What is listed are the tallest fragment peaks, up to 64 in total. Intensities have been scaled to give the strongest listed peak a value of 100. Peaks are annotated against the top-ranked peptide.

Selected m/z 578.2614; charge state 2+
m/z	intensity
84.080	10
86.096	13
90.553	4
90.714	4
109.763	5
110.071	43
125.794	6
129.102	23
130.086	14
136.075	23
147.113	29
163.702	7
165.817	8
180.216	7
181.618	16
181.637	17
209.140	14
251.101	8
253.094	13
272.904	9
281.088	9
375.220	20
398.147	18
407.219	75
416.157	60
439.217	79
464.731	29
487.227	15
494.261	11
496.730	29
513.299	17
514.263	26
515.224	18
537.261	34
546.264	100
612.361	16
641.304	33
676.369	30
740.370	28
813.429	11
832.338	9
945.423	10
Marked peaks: 84.080 = imm. K-NH3, 86.096 = imm. L/I, 110.071 = imm. H, 129.102 = y1-H2O+, 130.086 = y1-NH3+, 136.075 = imm. Y, 147.113 = y1+, 251.101 = a2+, 253.094 = internal DH, 398.147 = b3-H2O+, 407.219 = y7-CH4SO++, 416.157 = b3+, 439.217 = y7++, 464.731 = y8-CH4SO++, 487.227 = a4+, 494.261 = y4+, 496.730 = y8++, 515.224 = b4+, 546.264 = precursor-CH4SO++, 641.304 = y5+, 676.369 = y6-CH4SO+, 740.370 = y6+, 813.429 = y7-CH4SO+
Proposed sequence: YDHVM[Oxidation]SM[Oxidation]IK
Assignment confidence: high
Mods: oxidation on M5 and oxidation on M7
Molecular formula: C49H78N12O16S2
Mass error: -1.5 ppm
Intensity explained: 75%
Bond coverage: 6 of 8
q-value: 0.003
Observed mass: 1154.508 Da
Order taken from the database: S6-I8

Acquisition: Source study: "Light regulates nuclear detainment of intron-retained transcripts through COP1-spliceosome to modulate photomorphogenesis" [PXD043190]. This one is from Arabidopsis thaliana. Recorded for this sample: genotype: DCS3 overexpression (HA tag); treatment: immunoprecipitation bait DCS3 (HA tag). The proteins were cleaved with trypsin. Spectra from Orbitrap Fusion, fragmentation method HCD.